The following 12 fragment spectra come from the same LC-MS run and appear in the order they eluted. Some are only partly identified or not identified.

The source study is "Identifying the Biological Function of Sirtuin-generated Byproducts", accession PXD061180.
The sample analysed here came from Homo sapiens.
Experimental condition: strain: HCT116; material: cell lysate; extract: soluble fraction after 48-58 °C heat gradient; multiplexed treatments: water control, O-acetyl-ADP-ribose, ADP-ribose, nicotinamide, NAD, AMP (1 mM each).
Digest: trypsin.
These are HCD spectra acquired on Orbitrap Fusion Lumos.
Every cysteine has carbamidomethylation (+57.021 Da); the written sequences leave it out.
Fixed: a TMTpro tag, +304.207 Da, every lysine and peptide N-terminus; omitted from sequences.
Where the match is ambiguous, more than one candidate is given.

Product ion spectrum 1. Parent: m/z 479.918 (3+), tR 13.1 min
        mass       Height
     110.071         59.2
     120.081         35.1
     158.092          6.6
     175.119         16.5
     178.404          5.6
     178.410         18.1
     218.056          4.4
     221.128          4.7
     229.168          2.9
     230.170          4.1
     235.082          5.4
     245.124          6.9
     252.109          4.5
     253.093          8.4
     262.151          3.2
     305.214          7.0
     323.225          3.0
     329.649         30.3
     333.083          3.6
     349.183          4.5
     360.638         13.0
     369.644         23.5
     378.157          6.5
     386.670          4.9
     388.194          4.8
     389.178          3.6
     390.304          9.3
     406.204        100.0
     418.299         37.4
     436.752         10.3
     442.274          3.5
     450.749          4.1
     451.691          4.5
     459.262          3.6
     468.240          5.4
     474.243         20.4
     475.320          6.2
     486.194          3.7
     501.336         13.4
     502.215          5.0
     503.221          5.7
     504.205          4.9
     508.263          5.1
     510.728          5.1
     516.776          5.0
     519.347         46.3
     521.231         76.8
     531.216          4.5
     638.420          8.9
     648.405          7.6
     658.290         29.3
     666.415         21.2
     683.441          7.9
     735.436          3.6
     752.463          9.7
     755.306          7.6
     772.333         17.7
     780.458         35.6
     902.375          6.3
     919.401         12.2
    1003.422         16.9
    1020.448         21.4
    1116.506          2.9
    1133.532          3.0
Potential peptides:
1) LTFNHDGSSR (firm)
Chemical formula: C55[13C]7H97N17[15N]2O20
Assignments: 110.071 -> immonium H, 120.081 -> immonium F, 158.092 -> y1-NH3, 175.119 -> y1, 245.124 -> y2-NH3, 252.109 -> int. NH, 253.093 -> int. HD, 262.151 -> y2, 305.214 -> whole tag, 329.649 -> y6++, 349.183 -> y3, 378.157 -> y7-NH3++, 386.670 -> y7++, 388.194 -> y4-H2O, 389.178 -> y4-NH3, 390.304 -> a1, 406.204 -> y4, 418.299 -> b1, 450.749 -> b5-NH3++, 451.691 -> y8-NH3++, 459.262 -> b5++, 474.243 -> p-NH3+++, 501.336 -> b2-H2O, 502.215 -> y9-NH3++, 503.221 -> y5-H2O, 504.205 -> y5-NH3, 508.263 -> b6-NH3++, 510.728 -> y9++, 516.776 -> b6++, 519.347 -> b2, 521.231 -> y5, 638.420 -> a3, 648.405 -> b3-H2O, 658.290 -> y6, 666.415 -> b3, 752.463 -> a4, 755.306 -> y7-NH3, 772.333 -> y7, 780.458 -> b4, 902.375 -> y8-NH3, 919.401 -> y8, 1003.422 -> y9-NH3, 1020.448 -> y9

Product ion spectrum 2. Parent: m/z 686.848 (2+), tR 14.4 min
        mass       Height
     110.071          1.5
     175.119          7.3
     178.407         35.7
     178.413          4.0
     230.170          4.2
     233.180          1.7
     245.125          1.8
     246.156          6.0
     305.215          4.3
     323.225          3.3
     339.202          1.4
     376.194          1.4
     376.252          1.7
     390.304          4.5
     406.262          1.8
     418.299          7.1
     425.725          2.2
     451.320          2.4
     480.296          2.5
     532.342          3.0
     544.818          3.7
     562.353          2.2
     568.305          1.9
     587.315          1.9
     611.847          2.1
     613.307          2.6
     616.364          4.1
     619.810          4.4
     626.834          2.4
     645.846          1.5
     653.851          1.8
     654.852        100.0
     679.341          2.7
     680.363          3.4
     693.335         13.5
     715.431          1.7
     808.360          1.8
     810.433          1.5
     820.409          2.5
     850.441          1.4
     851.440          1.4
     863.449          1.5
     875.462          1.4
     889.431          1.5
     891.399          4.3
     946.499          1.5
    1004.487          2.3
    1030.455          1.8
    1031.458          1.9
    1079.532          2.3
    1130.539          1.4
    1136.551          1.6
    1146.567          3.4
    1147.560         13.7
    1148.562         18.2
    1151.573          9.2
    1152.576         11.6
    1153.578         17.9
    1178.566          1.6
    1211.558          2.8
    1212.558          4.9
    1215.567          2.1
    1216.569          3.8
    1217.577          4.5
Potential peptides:
1) LM[+15.9949]DVCATSR (good)
Chemical formula: C49[13C]7H98N14[15N]2O19S2
Assignments: 175.119 -> y1, 245.125 -> y2-NH3, 305.215 -> whole tag, 390.304 -> a1, 418.299 -> b1, 616.364 -> b3-CH4SO, 654.852 -> p-CH4SO++, 680.363 -> b3, 693.335 -> y6, 715.431 -> b4-CH4SO, 808.360 -> y7, 875.462 -> b5-CH4SO, 891.399 -> y8-CH4SO, 946.499 -> b6-CH4SO

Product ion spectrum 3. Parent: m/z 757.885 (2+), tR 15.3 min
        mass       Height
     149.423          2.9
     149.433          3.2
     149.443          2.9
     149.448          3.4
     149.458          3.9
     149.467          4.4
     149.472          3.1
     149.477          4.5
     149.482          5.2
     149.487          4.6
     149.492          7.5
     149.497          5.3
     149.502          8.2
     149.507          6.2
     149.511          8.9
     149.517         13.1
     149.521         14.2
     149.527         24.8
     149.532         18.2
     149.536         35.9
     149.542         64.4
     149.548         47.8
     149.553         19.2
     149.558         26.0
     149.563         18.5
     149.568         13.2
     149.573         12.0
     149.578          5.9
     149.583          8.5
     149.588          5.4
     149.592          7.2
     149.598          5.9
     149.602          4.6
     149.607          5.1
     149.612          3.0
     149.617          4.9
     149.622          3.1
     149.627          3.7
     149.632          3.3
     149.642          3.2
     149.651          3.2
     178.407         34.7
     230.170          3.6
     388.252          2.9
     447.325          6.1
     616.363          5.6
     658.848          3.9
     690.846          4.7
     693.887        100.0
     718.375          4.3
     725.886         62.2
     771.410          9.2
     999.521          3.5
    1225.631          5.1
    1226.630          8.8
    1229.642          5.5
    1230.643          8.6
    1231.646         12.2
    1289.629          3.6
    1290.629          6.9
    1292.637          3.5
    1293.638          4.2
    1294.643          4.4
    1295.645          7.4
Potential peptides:
1) M[+15.9949]IDM[+15.9949]LAANSGR (tentative)
Assignments: 616.363 -> b3-CH4SO, 725.886 -> p-CH4SO++, 771.410 -> y8-CH4SO, 999.521 -> y10-CH4SO

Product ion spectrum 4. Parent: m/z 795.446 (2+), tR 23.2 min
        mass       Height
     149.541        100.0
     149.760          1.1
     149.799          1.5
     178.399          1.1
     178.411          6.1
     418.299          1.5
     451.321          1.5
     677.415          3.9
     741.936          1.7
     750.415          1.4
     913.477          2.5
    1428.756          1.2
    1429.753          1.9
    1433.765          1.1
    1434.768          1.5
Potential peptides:
1) LTCAYPEK (good)
Chemical formula: C59[13C]14H118N12[15N]4O20S
Assignments: 418.299 -> b1, 451.321 -> y1, 677.415 -> y3, 750.415 -> b4, 913.477 -> b5

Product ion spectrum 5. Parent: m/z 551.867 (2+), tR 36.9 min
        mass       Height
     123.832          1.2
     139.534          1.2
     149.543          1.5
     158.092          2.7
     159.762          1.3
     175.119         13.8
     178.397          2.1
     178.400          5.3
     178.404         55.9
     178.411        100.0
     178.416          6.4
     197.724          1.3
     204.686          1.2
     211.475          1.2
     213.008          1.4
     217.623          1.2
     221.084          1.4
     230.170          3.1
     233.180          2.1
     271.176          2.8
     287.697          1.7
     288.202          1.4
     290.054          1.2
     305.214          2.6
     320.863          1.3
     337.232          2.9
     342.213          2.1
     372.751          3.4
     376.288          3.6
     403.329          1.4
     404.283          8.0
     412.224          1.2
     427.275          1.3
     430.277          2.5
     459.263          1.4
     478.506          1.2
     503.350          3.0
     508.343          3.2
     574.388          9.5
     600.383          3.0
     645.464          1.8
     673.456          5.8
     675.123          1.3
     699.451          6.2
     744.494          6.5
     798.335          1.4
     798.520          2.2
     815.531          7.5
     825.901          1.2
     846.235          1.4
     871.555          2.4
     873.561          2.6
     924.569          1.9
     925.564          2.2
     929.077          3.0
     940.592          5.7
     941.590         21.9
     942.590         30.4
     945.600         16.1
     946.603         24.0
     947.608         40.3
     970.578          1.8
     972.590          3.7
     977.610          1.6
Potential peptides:
1) VVAVAALR (firm)
Chemical formula: C44[13C]7H92N12[15N]2O12
Assignments: 158.092 -> y1-NH3, 175.119 -> y1, 271.176 -> y2-NH3, 288.202 -> y2, 305.214 -> whole tag, 342.213 -> y3-NH3, 376.288 -> a1, 404.283 -> b1, 430.277 -> y4, 503.350 -> b2, 574.388 -> b3, 600.383 -> y6, 645.464 -> a4, 673.456 -> b4, 699.451 -> y7, 744.494 -> b5, 815.531 -> b6

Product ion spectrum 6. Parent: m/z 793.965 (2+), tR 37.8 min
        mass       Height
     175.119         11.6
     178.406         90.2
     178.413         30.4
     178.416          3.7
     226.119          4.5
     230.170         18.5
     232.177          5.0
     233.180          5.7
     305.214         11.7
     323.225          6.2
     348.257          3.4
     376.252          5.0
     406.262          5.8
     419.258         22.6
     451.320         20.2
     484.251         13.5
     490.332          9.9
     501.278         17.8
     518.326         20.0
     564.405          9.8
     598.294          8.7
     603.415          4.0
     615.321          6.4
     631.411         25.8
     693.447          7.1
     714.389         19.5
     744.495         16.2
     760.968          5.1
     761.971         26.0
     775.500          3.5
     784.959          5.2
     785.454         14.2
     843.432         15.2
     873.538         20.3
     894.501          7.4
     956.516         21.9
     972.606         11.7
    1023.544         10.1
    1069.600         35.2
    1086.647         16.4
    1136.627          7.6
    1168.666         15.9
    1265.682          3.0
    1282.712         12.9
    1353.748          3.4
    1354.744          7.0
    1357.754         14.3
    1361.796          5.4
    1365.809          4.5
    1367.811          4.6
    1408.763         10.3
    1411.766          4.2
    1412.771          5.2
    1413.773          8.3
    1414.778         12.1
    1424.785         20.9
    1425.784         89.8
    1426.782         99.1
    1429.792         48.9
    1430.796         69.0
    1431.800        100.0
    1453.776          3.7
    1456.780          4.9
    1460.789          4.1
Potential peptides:
1) NVLIEVNPQTR (firm)
Chemical formula: C63[13C]7H120N18[15N]2O21
Assignments: 175.119 -> y1, 305.214 -> whole tag, 419.258 -> b1, 484.251 -> y4-NH3, 490.332 -> a2, 501.278 -> y4, 518.326 -> b2, 598.294 -> y5-NH3, 603.415 -> a3, 615.321 -> y5, 631.411 -> b3, 714.389 -> y6, 744.495 -> b4, 784.959 -> p-H2O++, 785.454 -> p-NH3++, 843.432 -> y7, 873.538 -> b5, 956.516 -> y8, 972.606 -> b6, 1069.600 -> y9, 1086.647 -> b7, 1168.666 -> y10

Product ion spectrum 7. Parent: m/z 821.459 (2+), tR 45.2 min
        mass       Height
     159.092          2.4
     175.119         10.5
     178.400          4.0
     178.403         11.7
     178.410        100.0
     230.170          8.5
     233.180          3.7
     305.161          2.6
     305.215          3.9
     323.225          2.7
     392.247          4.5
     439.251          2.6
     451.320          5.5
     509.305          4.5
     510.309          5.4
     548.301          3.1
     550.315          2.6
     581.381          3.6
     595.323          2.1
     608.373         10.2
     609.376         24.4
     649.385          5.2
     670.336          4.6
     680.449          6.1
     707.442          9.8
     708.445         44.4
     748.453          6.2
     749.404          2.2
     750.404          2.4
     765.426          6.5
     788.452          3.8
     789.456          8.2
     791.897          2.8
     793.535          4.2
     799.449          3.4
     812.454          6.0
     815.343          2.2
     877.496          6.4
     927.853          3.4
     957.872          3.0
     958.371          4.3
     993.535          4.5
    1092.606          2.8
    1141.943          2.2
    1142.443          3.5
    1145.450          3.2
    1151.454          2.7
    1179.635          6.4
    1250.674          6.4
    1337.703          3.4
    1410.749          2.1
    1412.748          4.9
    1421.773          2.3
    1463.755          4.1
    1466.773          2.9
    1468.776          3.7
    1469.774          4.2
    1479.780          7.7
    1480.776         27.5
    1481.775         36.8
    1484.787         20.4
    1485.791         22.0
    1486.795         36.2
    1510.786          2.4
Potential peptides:
1) SASVVETQTLFR (good)
Chemical formula: C66[13C]7H121N17[15N]2O23
Assignments: 175.119 -> y1, 305.161 -> y2-NH3, 305.215 -> whole tag, 392.247 -> b1, 550.315 -> b3, 649.385 -> b4, 748.453 -> b5, 765.426 -> y6, 812.454 -> p-H2O++, 877.496 -> b6, 993.535 -> y8, 1092.606 -> y9, 1179.635 -> y10, 1250.674 -> y11

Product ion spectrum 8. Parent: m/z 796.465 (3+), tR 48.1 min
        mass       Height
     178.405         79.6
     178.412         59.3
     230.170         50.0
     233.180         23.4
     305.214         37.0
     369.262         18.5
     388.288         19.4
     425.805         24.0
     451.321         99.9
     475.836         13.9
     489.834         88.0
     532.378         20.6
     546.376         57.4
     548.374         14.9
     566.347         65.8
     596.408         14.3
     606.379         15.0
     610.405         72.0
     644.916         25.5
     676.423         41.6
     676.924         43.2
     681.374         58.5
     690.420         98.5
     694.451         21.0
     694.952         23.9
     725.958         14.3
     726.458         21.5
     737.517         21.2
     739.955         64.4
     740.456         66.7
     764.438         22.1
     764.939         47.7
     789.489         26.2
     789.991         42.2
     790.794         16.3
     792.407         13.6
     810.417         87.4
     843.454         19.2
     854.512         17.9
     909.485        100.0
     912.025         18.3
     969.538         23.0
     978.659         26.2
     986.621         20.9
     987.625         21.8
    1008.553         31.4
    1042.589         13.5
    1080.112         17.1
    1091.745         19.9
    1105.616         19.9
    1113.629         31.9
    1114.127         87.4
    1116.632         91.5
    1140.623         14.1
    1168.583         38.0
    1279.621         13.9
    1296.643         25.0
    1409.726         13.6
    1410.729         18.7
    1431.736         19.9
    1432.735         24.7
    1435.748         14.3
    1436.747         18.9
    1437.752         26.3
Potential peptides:
1) KLQIQCVVEDDK (firm)
Chemical formula: C86[13C]21H182N20[15N]6O31S
Assignments: 305.214 -> whole tag, 369.262 -> b1++, 425.805 -> b2++, 451.321 -> y1, 489.834 -> b3++, 546.376 -> b4++, 566.347 -> y2, 610.405 -> b5++, 681.374 -> y3, 690.420 -> b6++, 737.517 -> b1, 739.955 -> b7++, 740.456 -> b7++ 13C, 789.489 -> b8++, 789.991 -> b8++ 13C, 790.794 -> p-NH3+++, 792.407 -> y4-H2O, 810.417 -> y4, 909.485 -> y5, 978.659 -> b3, 1008.553 -> y6, 1091.745 -> b4, 1168.583 -> y7, 1279.621 -> y8-NH3, 1296.643 -> y8, 1409.726 -> y9, 1410.729 -> y9 13C

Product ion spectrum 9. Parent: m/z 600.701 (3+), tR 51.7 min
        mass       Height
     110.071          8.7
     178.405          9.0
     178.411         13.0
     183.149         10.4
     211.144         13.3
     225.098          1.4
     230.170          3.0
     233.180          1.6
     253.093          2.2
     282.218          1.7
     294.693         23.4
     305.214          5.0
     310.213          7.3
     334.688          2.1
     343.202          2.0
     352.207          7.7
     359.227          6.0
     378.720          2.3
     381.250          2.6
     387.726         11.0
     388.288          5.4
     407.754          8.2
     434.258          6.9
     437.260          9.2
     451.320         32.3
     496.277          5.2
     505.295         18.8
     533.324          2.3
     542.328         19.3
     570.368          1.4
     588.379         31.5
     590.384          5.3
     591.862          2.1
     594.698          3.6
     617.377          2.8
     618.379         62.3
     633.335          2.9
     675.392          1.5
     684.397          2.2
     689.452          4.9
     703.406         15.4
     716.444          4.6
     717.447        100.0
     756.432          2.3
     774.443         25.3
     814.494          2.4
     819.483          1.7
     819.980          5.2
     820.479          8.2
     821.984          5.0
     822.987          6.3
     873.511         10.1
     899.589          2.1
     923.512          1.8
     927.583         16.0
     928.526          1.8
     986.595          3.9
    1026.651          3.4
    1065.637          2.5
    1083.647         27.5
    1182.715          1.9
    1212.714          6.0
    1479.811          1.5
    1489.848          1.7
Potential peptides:
1) EALVPLVADHK (firm)
Chemical formula: C70[13C]14H140N16[15N]4O22
Assignments: 110.071 -> immonium H, 183.149 -> int. PL-CO, 211.144 -> int. PL, 225.098 -> int. DH-CO, 253.093 -> int. DH, 294.693 -> y2++, 305.214 -> whole tag, 310.213 -> int. LVP, 343.202 -> y3-H2O++, 352.207 -> y3++, 378.720 -> y4-H2O++, 381.250 -> int. ALVP, 387.726 -> y4++, 434.258 -> b1, 437.260 -> y5++, 451.320 -> y1, 496.277 -> int. PLVAD, 505.295 -> b2, 533.324 -> y7-H2O++, 542.328 -> y7++, 570.368 -> y2-H2O, 588.379 -> y2, 590.384 -> a3, 591.862 -> y8++, 594.698 -> p-H2O+++, 618.379 -> b3, 633.335 -> int. PLVADH, 675.392 -> b10++, 689.452 -> a4, 703.406 -> y3, 717.447 -> b4, 756.432 -> y4-H2O, 774.443 -> y4, 814.494 -> b5, 873.511 -> y5, 899.589 -> a6, 927.583 -> b6, 986.595 -> y6, 1026.651 -> b7, 1065.637 -> y7-H2O, 1083.647 -> y7, 1182.715 -> y8, 1212.714 -> b9

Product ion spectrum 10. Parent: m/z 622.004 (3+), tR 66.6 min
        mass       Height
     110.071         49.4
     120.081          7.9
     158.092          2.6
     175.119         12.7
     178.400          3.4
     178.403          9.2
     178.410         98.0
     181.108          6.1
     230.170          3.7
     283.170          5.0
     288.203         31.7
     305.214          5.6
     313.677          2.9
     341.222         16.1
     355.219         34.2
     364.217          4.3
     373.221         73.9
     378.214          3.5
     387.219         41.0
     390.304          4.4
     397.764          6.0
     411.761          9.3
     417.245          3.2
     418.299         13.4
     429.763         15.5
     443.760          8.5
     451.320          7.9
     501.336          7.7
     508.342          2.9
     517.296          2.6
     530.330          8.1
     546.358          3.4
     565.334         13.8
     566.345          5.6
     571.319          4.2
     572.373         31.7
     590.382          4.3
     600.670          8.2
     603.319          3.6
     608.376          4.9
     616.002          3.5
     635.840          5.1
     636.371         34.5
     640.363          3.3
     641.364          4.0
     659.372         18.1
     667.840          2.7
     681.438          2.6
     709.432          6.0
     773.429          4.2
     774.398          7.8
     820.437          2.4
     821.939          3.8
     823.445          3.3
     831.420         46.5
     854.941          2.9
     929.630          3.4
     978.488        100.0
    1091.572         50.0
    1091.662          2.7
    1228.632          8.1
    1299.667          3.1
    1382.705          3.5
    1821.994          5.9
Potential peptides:
1) LM[+15.9949]AHLFGDELEIR (firm)
Chemical formula: C77[13C]7H135N19[15N]2O24S
Assignments: 110.071 -> immonium H, 120.081 -> immonium F, 158.092 -> y1-NH3, 175.119 -> y1, 288.203 -> y2, 305.214 -> whole tag, 378.214 -> b4-H2O++, 387.219 -> b4++, 390.304 -> a1, 417.245 -> y3, 418.299 -> b1, 443.760 -> b5++, 501.336 -> b2-CH4SO, 517.296 -> b6++, 530.330 -> y4, 565.334 -> b2, 572.373 -> b3-CH4SO, 600.670 -> p-CH4SO+++, 603.319 -> b8++, 608.376 -> a3, 616.002 -> p-H2O+++, 636.371 -> b3, 641.364 -> y5-H2O, 659.372 -> y5, 667.840 -> b9++, 709.432 -> b4-CH4SO, 773.429 -> b4, 774.398 -> y6, 831.420 -> y7, 978.488 -> y8, 1091.572 -> y9, 1228.632 -> y10, 1299.667 -> y11, 1382.705 -> y12-CH4SO

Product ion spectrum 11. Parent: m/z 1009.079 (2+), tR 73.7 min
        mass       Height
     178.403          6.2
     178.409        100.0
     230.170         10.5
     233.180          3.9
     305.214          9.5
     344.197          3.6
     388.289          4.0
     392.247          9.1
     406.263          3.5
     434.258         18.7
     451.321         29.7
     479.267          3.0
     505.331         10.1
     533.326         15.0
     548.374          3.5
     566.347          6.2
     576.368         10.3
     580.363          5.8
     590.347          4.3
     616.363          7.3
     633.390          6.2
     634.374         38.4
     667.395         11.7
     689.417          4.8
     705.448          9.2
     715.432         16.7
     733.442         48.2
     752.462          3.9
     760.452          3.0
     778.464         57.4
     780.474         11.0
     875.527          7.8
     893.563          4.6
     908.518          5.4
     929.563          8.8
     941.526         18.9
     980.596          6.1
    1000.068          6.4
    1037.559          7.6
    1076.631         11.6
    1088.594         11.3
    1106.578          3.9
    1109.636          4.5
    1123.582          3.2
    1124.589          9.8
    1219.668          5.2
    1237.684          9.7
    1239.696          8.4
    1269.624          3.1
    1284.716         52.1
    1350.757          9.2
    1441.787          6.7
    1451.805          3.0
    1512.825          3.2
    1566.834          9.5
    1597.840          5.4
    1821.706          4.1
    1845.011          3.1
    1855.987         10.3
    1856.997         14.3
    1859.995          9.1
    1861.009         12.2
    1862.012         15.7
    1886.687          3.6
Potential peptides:
1) SLAGFQESILTDK (firm)
Chemical formula: C78[13C]14H151N17[15N]4O28
Assignments: 305.214 -> whole tag, 392.247 -> b1, 451.321 -> y1, 505.331 -> b2, 548.374 -> a3, 566.347 -> y2, 576.368 -> b3, 633.390 -> b4, 667.395 -> y3, 780.474 -> y4, 893.563 -> y5, 908.518 -> b6, 980.596 -> y6, 1000.068 -> p-H2O++, 1037.559 -> b7, 1106.578 -> b8-H2O, 1109.636 -> y7, 1124.589 -> b8, 1219.668 -> b9-H2O, 1237.684 -> b9, 1350.757 -> b10, 1441.787 -> y10, 1451.805 -> b11, 1512.825 -> y11, 1566.834 -> b12

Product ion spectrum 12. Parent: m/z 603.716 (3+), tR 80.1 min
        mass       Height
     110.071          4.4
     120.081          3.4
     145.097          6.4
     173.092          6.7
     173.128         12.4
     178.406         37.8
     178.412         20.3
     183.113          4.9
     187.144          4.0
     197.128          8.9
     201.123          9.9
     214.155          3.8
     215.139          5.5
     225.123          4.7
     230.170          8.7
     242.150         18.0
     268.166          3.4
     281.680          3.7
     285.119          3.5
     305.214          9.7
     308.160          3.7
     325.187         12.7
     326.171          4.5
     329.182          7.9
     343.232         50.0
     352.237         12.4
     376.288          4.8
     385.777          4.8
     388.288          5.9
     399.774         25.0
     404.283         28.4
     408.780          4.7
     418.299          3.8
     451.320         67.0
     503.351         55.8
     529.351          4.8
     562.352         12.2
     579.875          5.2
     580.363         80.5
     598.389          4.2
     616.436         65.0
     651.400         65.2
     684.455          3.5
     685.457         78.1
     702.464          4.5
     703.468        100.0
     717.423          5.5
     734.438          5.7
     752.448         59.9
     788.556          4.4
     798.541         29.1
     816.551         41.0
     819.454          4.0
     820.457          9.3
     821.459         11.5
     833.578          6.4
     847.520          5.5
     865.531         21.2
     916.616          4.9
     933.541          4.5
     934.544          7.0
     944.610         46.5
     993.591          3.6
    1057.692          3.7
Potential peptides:
1) VVISLQLTAEK (firm)
Chemical formula: C70[13C]14H147N15[15N]4O23
Assignments: 145.097 -> int. TA-CO, 173.092 -> int. TA, 173.128 -> int. IS-CO, 183.113 -> int. IS-H2O, 187.144 -> int. LT-CO, 197.128 -> int. LT-H2O, 201.123 -> int. IS, 214.155 -> int. LQ-CO, 215.139 -> int. LT, 242.150 -> int. LQ, 281.680 -> y2-H2O++, 305.214 -> whole tag, 329.182 -> int. SLQ, 376.288 -> a1, 404.283 -> b1, 451.320 -> y1, 503.351 -> b2, 562.352 -> y2-H2O, 580.363 -> y2, 616.436 -> b3, 651.400 -> y3, 685.457 -> b4-H2O, 703.468 -> b4, 734.438 -> y4-H2O, 752.448 -> y4, 788.556 -> a5, 798.541 -> b5-H2O, 816.551 -> b5, 847.520 -> y5-H2O, 865.531 -> y5, 916.616 -> a6, 944.610 -> b6, 993.591 -> y6, 1057.692 -> b7